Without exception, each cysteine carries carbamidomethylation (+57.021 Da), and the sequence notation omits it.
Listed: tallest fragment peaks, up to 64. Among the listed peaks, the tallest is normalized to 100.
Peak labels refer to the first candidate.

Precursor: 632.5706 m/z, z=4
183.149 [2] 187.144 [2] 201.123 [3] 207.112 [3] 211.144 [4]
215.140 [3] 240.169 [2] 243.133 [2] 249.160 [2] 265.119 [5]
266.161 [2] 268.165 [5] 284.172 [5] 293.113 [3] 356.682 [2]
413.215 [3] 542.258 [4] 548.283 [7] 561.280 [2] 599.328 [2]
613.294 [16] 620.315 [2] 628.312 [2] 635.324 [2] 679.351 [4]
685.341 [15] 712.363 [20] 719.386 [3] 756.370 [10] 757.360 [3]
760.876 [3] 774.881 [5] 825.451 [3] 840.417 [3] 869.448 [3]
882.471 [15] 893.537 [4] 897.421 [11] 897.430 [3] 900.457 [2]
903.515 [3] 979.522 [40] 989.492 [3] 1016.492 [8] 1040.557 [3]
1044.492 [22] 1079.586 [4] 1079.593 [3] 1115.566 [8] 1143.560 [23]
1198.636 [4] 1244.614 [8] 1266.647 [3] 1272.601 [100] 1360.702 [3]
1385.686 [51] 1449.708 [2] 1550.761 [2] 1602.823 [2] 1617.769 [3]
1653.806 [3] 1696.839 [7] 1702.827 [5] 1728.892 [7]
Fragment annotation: 284.17 [y2]; 413.22 [y3]; 207.11 [y3 2+]; 542.26 [y4]; 613.29 [y5]; 712.36 [y6]; 356.68 [y6 2+]; 825.45 [y7]; 882.47 [y8]; 979.52 [y9]; 548.28 [b4]; 685.34 [b5]; 897.42 [b7]; 1044.49 [b8]; 1143.56 [b9]; 1272.60 [b10]; 1385.69 [b11]; 774.88 [b12 2+]; 1702.83 [b14]; 266.16 [y2-H2O]; 1016.49 [a8]; 1115.57 [a9]; 1244.61 [a10]; 628.31 [precursor-NH3 4+]; 215.14 [int. EL-CO]; 243.13 [int. EL]; 268.17 [int. PGI]
Best hit: RLYDHPDFVELYPGIVAEEHK
P(correct): 0.99
Modified residues: none; Chemical formula: C117H171N29O34; Monoisotopic mass: 2526.2543 Da; Precursor error: -0.4 ppm; Explained intensity: 76%; Taxon: Sordaria macrospora; Order not shown by the fragments: R1-D4, P6-D7, H20-K21

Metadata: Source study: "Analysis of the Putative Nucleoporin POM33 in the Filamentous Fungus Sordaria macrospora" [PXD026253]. Origin (species): Sordaria macrospora. Recorded for this sample: material: mycelium; medium: biomalt maize medium (BMM), liquid; time: 3 days growth; extract: anti-TagRFP-T pulldown, in-gel tryptic digest. The enzyme used for digestion was trypsin. Spectra were acquired on Q Exactive HF. Fragment m/z values are singly charged equivalents where a charge could be assigned, and as recorded otherwise.